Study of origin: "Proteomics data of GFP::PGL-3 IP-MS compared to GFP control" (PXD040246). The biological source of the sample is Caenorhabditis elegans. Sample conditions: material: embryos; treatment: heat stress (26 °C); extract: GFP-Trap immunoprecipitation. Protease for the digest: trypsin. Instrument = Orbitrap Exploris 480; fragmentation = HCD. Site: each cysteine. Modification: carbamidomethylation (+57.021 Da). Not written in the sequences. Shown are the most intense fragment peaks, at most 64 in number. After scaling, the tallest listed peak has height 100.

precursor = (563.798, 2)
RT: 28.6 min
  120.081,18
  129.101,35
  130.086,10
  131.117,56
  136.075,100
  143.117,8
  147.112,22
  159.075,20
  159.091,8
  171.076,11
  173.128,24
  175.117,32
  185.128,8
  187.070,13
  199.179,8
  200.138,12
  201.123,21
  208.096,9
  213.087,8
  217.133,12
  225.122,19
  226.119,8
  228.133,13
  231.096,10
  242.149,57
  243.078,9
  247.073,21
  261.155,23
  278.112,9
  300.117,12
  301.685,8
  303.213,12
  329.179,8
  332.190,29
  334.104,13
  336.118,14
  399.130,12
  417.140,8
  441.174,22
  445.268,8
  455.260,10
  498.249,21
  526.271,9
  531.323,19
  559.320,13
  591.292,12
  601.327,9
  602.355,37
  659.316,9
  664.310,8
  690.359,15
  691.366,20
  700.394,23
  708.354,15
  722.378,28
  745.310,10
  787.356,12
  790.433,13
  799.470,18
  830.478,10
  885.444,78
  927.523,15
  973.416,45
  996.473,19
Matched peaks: y(1)-H2O 129.101 | y(1)-NH3 130.086 | imm Y 136.075 | y(1) 147.112 | b(2)-NH3 225.122 | b(2) 242.149 | y(2) 261.155 | y(3) 332.190 | int. YYN 441.174 | y(4) 445.268 | y(5) 559.320 | b(5)-H2O 664.310 | y(6) 722.378 | y(7) 885.444 | y(8)-NH3 996.473
Possible identities: {"LQYYNIANK": "high, 99%"}
Calculated mass: 1125.5819 Da
Matched intensity: 39%
Backbone bonds with an ion: 7 of 8
Organism: Caenorhabditis elegans
Neutral mass: 1125.581 Da
Order not shown by the fragments: L1-Q2